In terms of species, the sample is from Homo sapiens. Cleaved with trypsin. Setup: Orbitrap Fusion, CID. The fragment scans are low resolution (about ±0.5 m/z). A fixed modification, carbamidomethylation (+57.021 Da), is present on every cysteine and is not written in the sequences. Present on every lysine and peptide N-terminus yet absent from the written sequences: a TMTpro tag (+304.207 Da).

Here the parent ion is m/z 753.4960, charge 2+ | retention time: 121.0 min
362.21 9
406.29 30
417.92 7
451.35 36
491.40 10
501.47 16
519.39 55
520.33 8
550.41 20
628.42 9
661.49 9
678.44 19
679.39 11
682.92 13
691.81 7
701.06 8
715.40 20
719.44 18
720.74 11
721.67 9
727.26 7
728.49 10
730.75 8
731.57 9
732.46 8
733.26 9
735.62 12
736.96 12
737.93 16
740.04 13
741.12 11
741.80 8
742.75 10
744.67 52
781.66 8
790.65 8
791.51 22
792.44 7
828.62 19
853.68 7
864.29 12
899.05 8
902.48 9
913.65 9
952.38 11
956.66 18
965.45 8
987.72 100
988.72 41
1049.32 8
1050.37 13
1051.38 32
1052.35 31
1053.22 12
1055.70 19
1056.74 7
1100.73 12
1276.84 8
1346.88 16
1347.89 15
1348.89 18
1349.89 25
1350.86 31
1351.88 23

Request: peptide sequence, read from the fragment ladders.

Precursor: m/z 753.4960; charge: 2+; neutral mass: 1504.977 Da.

The y ladder begins at 19.018 (water plus a proton) and is read from the C-terminus:
y1 451.35: +432.33 = K(+304.21)
y2 550.41: +99.06 = V
y3 678.44: +128.03 = Q
y4 791.51: +113.07 = L/I
y6 987.72: +196.21 = a mass that would fit P + V
y7 1100.73: +113.01 = L/I
Gap from the last y ion to MH+: 405.25 = T with the terminal +304.21

The b-ion series, read from the N-terminus, with a start of 1.007 (one proton):
b1 406.29: +405.28 = T with the terminal +304.21
b2 519.39: +113.10 = L/I
b4 715.40: +196.01 = a mass that would fit P + V
b5 828.62: +113.22 = L/I
b6 956.66: +128.04 = Q
b7 1055.70: +99.04 = V
Gap between the last b ion and the whole peptide (MH+, less water): 432.27 = K(+304.21)

Putting the steps together: TL<gap 196.01>LQVK. This is not a full sequence. L = Leu or Ile.

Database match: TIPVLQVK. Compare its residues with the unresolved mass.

PV accounts for the 196.01 gap (calc. 196.121).
Its calculated mass is 1504.984 Da, and the precursor gives 1504.977.

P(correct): 99%
Matched peaks:
y6	987.72
b2	519.39
parent-H2O^2+	744.67
y6 isotope	988.72
y1	451.35
b1	406.29
y4	791.51
b4	715.40
y2	550.41
b7	1055.70
b5	828.62
y3	678.44
b6	956.66
y7	1100.73
y3 isotope	679.39
a2	491.40
y3-NH3	661.49
b2 isotope	520.33
y4 isotope	792.44
b7 isotope	1056.74